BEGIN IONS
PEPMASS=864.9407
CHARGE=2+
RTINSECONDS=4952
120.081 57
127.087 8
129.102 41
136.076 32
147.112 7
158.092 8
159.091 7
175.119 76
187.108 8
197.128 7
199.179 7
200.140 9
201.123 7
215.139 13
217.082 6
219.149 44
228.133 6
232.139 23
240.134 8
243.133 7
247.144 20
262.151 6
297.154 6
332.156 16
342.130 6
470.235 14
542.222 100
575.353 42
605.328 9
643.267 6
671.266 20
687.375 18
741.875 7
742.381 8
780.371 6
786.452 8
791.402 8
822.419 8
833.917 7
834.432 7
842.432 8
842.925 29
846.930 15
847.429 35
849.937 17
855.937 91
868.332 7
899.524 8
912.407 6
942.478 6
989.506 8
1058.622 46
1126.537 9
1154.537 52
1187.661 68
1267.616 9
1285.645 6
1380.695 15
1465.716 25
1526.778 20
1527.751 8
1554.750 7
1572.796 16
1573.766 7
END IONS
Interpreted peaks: 175.119 -> y1 | 262.151 -> y2 | 575.353 -> y5 | 1058.622 -> y10 | 1187.661 -> y11 | 741.875 -> y14 2+ | 791.402 -> y15 2+ | 247.144 -> b2 | 542.222 -> b5 | 671.266 -> b6 | 912.407 -> b9 | 1154.537 -> b11 | 1267.616 -> b12 | 1380.695 -> b13 | 158.092 -> y1-NH3 | 332.156 -> y3-NH3 | 1465.716 -> y14-NH3 | 219.149 -> a2 | 643.267 -> a6 | 1126.537 -> a11 | 855.937 -> p-H2O 2+ | 201.123 -> LS internal | 215.139 -> IE-CO internal | 243.133 -> IE internal | 120.081 -> imm(F) | 742.381 -> y14 2+ isotope
Candidates, best first:
  FVGTDEGALIEILSSR with a sodium ion in place of a proton (+21.982 Da) (unlocalised) - 90%
Neutral mass: 1727.867 Da

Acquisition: Material from Dreissena polymorpha was analysed. Cleavage enzyme: trypsin. The peptides were measured on Q Exactive.